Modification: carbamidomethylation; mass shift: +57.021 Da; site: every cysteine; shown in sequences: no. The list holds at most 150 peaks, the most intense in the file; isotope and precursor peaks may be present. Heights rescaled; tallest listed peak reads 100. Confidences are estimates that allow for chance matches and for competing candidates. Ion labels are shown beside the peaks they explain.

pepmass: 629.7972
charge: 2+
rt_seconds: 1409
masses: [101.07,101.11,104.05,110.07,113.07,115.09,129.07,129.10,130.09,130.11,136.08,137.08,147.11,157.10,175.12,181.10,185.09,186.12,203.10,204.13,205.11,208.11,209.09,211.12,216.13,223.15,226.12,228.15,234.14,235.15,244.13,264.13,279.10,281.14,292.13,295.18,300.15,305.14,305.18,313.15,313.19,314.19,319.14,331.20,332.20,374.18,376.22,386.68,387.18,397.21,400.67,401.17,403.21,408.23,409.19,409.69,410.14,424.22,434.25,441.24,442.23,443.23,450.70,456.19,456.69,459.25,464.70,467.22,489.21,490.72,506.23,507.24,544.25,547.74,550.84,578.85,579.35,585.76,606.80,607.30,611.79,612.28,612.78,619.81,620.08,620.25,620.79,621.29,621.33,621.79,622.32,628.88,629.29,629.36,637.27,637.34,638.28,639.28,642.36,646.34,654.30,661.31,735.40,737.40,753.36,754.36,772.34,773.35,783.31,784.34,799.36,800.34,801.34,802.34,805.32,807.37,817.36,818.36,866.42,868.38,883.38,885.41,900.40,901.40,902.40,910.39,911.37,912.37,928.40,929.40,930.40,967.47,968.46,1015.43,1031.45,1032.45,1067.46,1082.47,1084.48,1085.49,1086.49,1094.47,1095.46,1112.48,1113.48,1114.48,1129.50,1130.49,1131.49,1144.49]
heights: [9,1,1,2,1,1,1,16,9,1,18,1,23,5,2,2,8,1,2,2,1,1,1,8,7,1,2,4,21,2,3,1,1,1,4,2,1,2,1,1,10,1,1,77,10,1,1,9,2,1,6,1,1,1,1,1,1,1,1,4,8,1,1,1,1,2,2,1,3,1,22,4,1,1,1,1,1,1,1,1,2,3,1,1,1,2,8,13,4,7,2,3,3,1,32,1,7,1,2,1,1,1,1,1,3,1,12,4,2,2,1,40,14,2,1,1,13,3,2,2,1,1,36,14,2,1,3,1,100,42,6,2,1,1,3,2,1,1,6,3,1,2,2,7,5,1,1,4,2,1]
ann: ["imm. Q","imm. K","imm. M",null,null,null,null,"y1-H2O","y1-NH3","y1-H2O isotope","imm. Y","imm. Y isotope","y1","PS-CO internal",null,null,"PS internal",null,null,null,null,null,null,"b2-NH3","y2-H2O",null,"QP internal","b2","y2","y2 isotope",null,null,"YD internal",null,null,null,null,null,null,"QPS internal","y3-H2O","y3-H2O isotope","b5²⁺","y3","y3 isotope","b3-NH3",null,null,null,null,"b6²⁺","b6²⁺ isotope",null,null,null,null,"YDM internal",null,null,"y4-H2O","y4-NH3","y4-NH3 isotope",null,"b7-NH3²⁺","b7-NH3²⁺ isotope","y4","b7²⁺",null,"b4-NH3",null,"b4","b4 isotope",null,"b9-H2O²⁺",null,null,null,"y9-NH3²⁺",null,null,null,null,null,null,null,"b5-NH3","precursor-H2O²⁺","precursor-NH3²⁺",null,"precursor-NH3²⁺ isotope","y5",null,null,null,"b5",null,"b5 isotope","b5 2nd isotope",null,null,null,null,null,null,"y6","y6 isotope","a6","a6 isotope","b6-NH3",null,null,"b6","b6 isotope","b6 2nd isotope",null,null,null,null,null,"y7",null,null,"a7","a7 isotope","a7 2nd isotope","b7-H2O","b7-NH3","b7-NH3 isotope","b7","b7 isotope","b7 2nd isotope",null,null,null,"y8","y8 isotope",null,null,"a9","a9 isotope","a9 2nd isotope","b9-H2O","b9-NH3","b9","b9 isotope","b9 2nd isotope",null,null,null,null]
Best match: ARYDMYQPSK
Match confidence: 99%
Molecular formula: C55H83N15O17S
Theoretical neutral mass: 1257.5812 Da
Matched intensity: 85%
Precursor neutral mass: 1257.580 Da
Residues the ladder does not order: A1-R2
Probable second peptide in the scan: QYTGYKDMPR [z=2] - y1 175.12, b2 292.13, y3 403.21, y5 646.34, y7 866.42, y8 967.47

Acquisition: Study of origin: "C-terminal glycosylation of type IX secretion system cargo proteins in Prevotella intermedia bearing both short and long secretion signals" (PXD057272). Sample: Prevotella intermedia ATCC 25611 = DSM 20706. Sample conditions: strain: ATCC 25611; medium: brain-heart infusion and tryptic soy broth with hemin, vitamin K and cysteine; time: 24 h growth. The protease used was trypsin. What were the spectra measured on? Orbitrap Fusion Lumos.